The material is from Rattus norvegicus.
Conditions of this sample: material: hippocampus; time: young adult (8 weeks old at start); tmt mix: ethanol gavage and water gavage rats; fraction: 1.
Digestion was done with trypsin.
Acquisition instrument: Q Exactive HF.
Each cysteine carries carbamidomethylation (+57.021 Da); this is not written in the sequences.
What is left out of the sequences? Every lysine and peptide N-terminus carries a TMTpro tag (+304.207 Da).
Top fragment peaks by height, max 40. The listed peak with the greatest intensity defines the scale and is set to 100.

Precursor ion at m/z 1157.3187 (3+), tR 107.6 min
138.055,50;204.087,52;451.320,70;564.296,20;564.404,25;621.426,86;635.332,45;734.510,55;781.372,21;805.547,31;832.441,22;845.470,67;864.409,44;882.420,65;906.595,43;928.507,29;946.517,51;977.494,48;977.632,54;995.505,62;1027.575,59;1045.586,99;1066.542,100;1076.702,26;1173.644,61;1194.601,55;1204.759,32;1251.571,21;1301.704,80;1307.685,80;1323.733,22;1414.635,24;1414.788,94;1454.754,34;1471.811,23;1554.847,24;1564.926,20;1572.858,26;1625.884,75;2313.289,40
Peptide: SGDAPITVQQLGTAYVSATTGAVATALGLK (99%)
Formula: C141[13C]14H259N35[15N]4O49; Monoisotopic mass: 3468.9325 Da; Precursor mass error: +0.5 ppm; Explained intensity: 62%; Bonds covered: 20 of 29
Matched peaks: y1 451.320 | b3 564.296 | y2 564.404 | y3 621.426 | b4 635.332 | y4 734.510 | y5 805.547 | b6 845.470 | y6 906.595 | b7-H2O 928.507 | b7 946.517 | y7 977.632 | b8-H2O 1027.575 | b8 1045.586 | y8 1076.702 | b9 1173.644 | y10 1204.759 | b10 1301.704 | b11 1414.788 | b12 1471.811 | b13-H2O 1554.847 | y14 1564.926 | b13 1572.858 | b14-H2O 1625.884